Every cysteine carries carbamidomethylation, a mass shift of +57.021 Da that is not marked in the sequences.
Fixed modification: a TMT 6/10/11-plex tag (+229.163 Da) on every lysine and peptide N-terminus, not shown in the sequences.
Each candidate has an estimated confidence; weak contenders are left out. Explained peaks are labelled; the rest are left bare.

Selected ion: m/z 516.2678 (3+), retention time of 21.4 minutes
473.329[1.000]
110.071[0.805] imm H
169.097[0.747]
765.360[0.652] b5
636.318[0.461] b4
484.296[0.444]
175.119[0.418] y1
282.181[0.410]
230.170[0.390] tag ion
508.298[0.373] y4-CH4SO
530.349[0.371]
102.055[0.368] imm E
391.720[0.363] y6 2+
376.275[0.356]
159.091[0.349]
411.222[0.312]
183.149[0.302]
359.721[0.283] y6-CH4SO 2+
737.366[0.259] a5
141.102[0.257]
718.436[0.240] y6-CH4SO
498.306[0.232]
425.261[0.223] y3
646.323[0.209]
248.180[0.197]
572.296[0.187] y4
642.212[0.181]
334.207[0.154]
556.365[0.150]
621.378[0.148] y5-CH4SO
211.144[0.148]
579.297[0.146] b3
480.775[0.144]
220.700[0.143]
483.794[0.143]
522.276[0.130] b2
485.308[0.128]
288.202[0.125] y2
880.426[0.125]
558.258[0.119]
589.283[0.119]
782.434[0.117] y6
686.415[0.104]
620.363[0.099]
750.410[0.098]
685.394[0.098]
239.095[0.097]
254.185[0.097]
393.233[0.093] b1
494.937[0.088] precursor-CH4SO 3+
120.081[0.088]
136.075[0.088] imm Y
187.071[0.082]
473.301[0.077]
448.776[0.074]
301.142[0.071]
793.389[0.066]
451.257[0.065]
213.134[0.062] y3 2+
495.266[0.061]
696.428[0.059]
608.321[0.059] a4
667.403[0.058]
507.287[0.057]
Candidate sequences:
1. YEGGEPLM(ox)HIR | high, 99%
Modified residues: oxidation on M8
Theoretical neutral mass: 1545.7813 Da
Precursor error: +0.2 ppm
Bonds covered: 9 of 10
Protein match: Nicotinate phosphoribosyltransferase (DQK91_17175, A0A6P1ZCP4)
Position in protein: 80-90
Taxon: Oceanidesulfovibrio marinus
Residues whose order the peaks leave open: P6-L7
Probably mixed in: VSDDFSHGPK, charge 3, m/z 516.28; its peaks: y1 (376.275), y2 (473.329), y3 (530.349), b4 (646.323), b5 (793.389), b6 (880.426)

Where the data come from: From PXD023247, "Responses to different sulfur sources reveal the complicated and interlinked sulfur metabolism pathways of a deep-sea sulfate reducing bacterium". In terms of species, the sample is from Oceanidesulfovibrio marinus. Sample conditions: run type: fraction series; strain: CS1; material: cells. The digest was prepared with trypsin. Instrument: Q Exactive Plus; fragmentation: HCD.